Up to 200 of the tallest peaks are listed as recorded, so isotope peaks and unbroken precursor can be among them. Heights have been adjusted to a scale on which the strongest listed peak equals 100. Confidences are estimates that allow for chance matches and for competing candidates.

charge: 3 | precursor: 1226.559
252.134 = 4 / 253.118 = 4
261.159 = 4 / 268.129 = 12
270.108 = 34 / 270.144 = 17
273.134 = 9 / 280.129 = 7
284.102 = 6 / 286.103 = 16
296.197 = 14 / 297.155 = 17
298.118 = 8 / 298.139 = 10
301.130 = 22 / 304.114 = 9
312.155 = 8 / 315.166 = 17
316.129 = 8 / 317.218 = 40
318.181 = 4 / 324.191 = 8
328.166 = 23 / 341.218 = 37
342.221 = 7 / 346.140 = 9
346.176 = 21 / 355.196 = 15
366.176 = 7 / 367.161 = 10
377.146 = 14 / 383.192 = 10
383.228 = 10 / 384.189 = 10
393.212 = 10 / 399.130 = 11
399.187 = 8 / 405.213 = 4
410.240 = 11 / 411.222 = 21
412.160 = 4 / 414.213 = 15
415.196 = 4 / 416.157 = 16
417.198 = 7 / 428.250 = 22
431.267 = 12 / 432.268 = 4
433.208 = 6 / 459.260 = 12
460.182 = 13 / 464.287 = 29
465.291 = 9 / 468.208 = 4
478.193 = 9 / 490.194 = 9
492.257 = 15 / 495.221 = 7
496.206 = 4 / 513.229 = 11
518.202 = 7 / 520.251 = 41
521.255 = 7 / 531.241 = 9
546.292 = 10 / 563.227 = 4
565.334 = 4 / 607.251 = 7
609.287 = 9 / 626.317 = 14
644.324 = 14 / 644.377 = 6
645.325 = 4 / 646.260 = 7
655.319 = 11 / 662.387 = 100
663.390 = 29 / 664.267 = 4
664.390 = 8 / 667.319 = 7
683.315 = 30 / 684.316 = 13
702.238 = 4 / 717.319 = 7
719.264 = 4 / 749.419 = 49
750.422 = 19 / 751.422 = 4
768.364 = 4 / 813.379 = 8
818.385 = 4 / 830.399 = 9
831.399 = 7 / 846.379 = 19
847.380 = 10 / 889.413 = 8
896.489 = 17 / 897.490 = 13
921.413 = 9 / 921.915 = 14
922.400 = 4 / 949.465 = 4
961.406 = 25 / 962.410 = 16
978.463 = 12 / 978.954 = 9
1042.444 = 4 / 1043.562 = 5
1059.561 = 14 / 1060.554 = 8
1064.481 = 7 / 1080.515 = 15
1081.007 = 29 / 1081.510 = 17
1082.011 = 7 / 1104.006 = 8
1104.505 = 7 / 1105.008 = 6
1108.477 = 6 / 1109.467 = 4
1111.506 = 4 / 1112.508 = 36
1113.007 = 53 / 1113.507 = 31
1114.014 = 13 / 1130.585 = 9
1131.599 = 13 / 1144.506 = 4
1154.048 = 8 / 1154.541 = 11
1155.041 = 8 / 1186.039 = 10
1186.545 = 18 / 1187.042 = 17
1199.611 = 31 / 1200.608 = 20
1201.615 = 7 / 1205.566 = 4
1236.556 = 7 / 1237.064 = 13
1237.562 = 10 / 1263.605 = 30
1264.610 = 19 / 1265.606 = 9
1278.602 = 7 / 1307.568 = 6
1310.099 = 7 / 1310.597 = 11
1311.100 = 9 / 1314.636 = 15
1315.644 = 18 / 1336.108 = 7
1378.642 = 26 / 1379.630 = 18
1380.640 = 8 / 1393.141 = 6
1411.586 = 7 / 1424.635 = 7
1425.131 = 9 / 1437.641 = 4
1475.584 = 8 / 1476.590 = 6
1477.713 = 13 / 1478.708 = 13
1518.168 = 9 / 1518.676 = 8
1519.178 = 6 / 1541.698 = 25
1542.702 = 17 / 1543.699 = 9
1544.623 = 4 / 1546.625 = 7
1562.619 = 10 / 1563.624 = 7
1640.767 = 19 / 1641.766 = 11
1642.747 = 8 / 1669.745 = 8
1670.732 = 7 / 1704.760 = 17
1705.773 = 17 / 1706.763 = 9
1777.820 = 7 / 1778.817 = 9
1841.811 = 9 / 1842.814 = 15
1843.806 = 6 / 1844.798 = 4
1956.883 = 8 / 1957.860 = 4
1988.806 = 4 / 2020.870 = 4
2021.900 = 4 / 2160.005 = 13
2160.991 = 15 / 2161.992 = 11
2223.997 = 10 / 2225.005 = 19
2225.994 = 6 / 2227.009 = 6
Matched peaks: 317.218 y3, 464.287 y4, 565.334 y5, 662.387 y6, 749.419 y7, 896.489 y8, 1263.605 y11, 1378.642 y12, 1541.698 y13, 1704.760 y14, 1841.811 y15, 921.413 y15 2+, 2223.997 y19, 1112.508 y19 2+, 1186.039 y20 2+, 1310.099 y22 2+, 1424.635 y24 2+, 341.218 b3, 428.250 b4, 644.324 b6, 830.399 b7, 644.377 y6-H2O, 1199.611 y11-CH4SO, 1314.636 y12-CH4SO, 1640.767 y14-CH4SO, 1777.820 y15-CH4SO, 889.413 y15-CH4SO 2+, 2160.005 y19-CH4SO, 1154.048 y20-CH4SO 2+, 324.191 b3-NH3, 410.240 b4-H2O, 411.222 b4-NH3, 626.317 b6-H2O, 813.379 b7-NH3, 1042.444 b9-NH3, 1437.641 b12-NH3, 1956.883 b17-NH3, 270.108 int. PGD, 286.103 int. SSE-H2O, 297.155 int. NIS-H2O, 304.114 int. SSE, 315.166 int. NIS, 318.181 int. FIG, 328.166 int. TFP-H2O, 346.176 int. TFP, 366.176 int. DIH, 377.146 int. NDF, 383.192 int. PGDI, 414.213 int. IHY, 416.157 int. WND, 417.198 int. ISSE, 433.208 int. FSPT, 459.260 int. PTFI, 478.193 int. NDFT, 490.194 int. SSEW, 495.221 int. YFSP, 520.251 int. PGDIH, 563.227 int. WNDF, 683.315 int. PGDIHY, 342.221 b3 iso1, 465.291 y4 iso1, 521.255 int. PGDIH iso1, 645.325 b6 iso1, 663.390 y6 iso1, 664.390 y6 iso2, 684.316 int. PGDIHY iso1, 750.422 y7 iso1, 751.422 y7 iso2, 831.399 b7 iso1, 897.490 y8 iso1, 921.915 y15 2+ iso1, 1113.007 y19 2+ iso1, 1113.507 y19 2+ iso2, 1114.014 y19 2+ iso3, 1154.541 y20-CH4SO 2+ iso1, 1155.041 y20-CH4SO 2+ iso2, 1186.545 y20 2+ iso1, 1187.042 y20 2+ iso2, 1200.608 y11-CH4SO iso1, 1201.615 y11-CH4SO iso2, 1264.610 y11 iso1, 1265.606 y11 iso2, 1310.597 y22 2+ iso1, 1311.100 y22 2+ iso2, 1315.644 y12-CH4SO iso1, 1425.131 y24 2+ iso1, 1542.702 y13 iso1, 1543.699 y13 iso2, 1641.766 y14-CH4SO iso1, 1705.773 y14 iso1, 1706.763 y14 iso2, 1778.817 y15-CH4SO iso1, 1842.814 y15 iso1, 1843.806 y15 iso2, 1844.798 y15 iso3, 2160.991 y19-CH4SO iso1, 2161.992 y19-CH4SO iso2, 2225.005 y19 iso1, 2225.994 y19 iso2, 2227.009 y19 iso3
Sequence: LNISSEWNDFTFPGDIHYYN(deam)GM(ox)YFSPTFIGK - 0.99
Modified residues: deamidation on N20 and oxidation on M22 | Molecular formula: C173H233N37O51S | Backbone bonds with an ion: 18 of 30 | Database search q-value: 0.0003 | Protein match: Exported protein, putative phage protein (VSAL_I1922, B6EGM7) | Protein's organism: Aliivibrio salmonicida | Observed mass: 3676.655 Da | Order taken from the database: L1-I3, S5-E6, N8-D9, F10-T11, P13-I16, G21-Y23, I29-K31

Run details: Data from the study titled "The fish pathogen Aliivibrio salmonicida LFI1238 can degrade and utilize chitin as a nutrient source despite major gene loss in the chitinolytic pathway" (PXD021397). This sample is of Aliivibrio salmonicida LFI1238 origin. Recorded for this sample: strain: LFI1238; medium: minimal medium with 1% beta-chitin as sole carbon source; time: mid-exponential phase. The digestion used trypsin. Fragmentation: HCD; instrument: Q Exactive.